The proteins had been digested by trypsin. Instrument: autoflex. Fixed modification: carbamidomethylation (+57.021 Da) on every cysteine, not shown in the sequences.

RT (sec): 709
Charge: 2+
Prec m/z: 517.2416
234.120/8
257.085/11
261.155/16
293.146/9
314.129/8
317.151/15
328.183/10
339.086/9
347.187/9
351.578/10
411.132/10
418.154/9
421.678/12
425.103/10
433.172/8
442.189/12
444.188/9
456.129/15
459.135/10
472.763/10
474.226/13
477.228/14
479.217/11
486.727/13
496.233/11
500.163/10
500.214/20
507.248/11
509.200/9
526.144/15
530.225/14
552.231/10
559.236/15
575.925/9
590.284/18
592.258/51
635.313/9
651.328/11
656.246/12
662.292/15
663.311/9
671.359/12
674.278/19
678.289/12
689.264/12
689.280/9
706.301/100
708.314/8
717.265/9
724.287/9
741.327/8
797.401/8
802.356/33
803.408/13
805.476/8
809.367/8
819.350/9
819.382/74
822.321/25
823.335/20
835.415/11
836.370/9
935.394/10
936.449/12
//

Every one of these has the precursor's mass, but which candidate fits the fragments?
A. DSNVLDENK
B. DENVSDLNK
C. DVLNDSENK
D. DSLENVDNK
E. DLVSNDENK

Answer: C, DVLNDSENK. The number of matched b and y ions is 1 for A, 1 for B, 6 for C, 2 for D and 3 for E.

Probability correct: 0.99
Peak assignments: 261.155 y(2) | 328.183 b(3) | 477.228 y(4) | 592.258 y(5) | 689.280 y(6)-NH3 | 706.301 y(6) | 802.356 y(7)-NH3 | 819.382 y(7)